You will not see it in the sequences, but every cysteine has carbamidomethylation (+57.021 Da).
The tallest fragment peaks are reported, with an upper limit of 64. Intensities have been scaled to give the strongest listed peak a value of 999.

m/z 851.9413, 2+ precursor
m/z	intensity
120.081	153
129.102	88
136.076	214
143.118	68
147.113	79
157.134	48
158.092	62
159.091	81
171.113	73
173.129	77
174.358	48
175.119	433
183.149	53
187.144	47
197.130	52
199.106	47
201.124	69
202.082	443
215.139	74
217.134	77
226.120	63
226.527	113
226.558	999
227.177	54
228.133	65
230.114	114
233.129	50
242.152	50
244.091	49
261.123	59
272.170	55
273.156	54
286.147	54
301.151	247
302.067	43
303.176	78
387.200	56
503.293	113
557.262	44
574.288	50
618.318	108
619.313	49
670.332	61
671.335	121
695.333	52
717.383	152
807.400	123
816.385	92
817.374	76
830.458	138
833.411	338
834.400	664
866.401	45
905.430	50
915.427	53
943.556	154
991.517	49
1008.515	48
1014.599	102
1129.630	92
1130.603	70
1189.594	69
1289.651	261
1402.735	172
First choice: SNVLCDALLVDQISR
Est. probability: 0.99
Next best: none in contention
Modified residues: only the fixed ones; Molecular formula: C71H123N21O25S; Calculated monoisotopic mass: 1701.8720 Da; Error: -2.3 ppm; Intensity explained: 31%; Cleavages seen: 10 of 14; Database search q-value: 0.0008; Precursor neutral mass: 1701.868 Da; Stretches of unproven order: S1-N2, Q12-S14
Annotated peaks: b(2) (202.08), y(1) (175.12), y(11) (1289.65), b(3) (301.15), y(12) (1402.74), y(8) (943.56), y(6) (717.38), y(4) (503.29), y(5) (618.32), y(9) (1014.60), y(10) (1129.63), y(1)-NH3 (158.09), a(3) (273.16)

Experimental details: Proteins recovered from the wall material of a royal tomb were analysed by metaproteomics, without prior assumptions, to identify proteins and their taxonomic origins and so reconstruct the materials used in consecration rituals. One wall sample was prepared with short or long SDS-PAGE migration, with or without cysteine-modifying reagents. Sample details: material: tomb wall material. Protein cleavage by trypsin. What were the spectra measured on? Orbitrap Exploris 480.